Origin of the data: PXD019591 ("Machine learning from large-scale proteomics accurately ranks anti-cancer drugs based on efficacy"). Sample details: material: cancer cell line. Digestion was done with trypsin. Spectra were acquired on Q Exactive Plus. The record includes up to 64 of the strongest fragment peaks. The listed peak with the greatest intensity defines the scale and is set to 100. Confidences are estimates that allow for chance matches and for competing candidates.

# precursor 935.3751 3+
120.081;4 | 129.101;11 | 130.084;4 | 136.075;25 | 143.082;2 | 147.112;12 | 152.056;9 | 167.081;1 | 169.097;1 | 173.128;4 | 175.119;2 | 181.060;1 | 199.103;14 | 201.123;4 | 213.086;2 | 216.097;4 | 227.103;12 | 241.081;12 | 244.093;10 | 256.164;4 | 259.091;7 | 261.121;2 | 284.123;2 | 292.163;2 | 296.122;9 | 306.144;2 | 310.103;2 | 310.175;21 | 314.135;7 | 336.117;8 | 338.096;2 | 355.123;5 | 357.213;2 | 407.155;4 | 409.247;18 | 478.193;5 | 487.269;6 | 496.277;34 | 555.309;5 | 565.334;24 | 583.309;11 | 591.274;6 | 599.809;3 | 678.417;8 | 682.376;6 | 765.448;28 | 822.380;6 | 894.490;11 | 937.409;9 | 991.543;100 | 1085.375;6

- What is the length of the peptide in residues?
  It contains 24 residues.

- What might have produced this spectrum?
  {"AAYGDLS(ph)S(ph)EEEEENEPESLGVVYK": 0.99}

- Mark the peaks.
  y1 = 147.112, y2 = 310.175, y3 = 409.247, y5 = 565.334, y6 = 678.417, y7 = 765.448, y8 = 894.490, y9 = 991.543, y9²⁺ = 496.277, b2 = 143.082, b3 = 306.144, b5 = 478.193, b6 = 591.274, y1-H2O = 129.101, y1-NH3 = 130.084, y2-H2O = 292.163, y9-H2O²⁺ = 487.269, b10-H3PO4 = 1085.375, internal-SL-CO = 173.128, internal-SL = 201.123, internal-EN-CO = 216.097, internal-EP = 227.103, internal-EE-H2O = 241.081, internal-EN = 244.093, internal-GVV = 256.164, internal-EE = 259.091, internal-PES-H2O = 296.122, internal-PES = 314.135, internal-YGD = 336.117, internal-SLGV = 357.213, internal-AYGD = 407.155, internal-PESLGV = 583.309, imm. Y = 136.075

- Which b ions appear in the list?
  b2, b3, b5 and b6.

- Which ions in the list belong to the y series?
  y1, y2, y3, y5, y6, y7, y8 and y9.